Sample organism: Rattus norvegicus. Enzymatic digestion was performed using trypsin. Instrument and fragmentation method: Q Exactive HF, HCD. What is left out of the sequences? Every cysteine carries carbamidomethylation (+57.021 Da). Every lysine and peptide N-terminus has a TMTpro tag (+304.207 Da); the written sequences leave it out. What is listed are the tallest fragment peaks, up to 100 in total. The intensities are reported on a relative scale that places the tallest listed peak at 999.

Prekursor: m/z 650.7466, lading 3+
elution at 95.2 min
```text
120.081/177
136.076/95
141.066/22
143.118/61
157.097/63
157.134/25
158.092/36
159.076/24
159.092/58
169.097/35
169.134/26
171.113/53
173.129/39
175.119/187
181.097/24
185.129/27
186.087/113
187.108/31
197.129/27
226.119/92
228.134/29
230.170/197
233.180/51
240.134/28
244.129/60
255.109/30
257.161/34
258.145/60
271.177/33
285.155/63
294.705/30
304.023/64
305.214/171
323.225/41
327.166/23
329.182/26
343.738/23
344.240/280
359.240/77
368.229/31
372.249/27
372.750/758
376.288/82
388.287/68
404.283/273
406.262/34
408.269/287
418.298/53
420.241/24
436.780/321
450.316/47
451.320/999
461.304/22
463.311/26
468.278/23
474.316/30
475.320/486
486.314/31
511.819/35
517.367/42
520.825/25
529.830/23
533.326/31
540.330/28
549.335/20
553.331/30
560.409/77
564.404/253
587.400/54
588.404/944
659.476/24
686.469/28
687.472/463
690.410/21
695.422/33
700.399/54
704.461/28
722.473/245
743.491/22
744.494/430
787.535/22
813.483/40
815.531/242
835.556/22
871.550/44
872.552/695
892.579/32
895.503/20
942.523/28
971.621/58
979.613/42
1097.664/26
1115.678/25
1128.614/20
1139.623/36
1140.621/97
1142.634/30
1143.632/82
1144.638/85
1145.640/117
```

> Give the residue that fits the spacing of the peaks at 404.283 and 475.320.
The gap amounts to 71.037; the matching residue is alanine (A) at residue mass 71.037.

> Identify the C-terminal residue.
That is lysine (K).

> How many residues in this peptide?
The peptide is 15 residues long.

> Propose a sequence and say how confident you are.
VAIVGAGVSGLASIK
Certainty: 99%

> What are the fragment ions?
- 451.320: y1
- 564.404: y2
- 722.473: y4
- 835.556: y5
- 892.579: y6
- 979.613: y7
- 404.283: b1
- 475.320: b2
- 588.404: b3
- 687.472: b4
- 744.494: b5
- 815.531: b6
- 872.552: b7
- 971.621: b8
- 1115.678: b10
- 704.461: y4-H2O
- 1097.664: b10-H2O
- 376.288: a1
- 560.409: a3
- 659.476: a4
- 787.535: a6
- 141.066: internal AS-H2O
- 143.118: internal GL-CO
- 157.097: internal VG
- 157.134: internal AI-CO
- 159.076: internal AS
- 169.097: internal VS-H2O
- 171.113: internal GL
- 185.129: internal AI
- 186.087: internal GAG
- 187.108: internal VS
- 226.119: internal GVS-H2O
- 228.134: internal VGA
- 240.134: internal SGL-H2O
- 244.129: internal GVS
- 258.145: internal SGL
- 285.155: internal VGAG
- 329.182: internal SGLA
- 305.214: cleaved tag
Probable second peptide in the scan: TFFLEALR, 2+, precursor 650.88. Ions: y1 175.119, y3 359.240, b2 553.331, b3 700.399, b4 813.483, y7 895.503, b5 942.523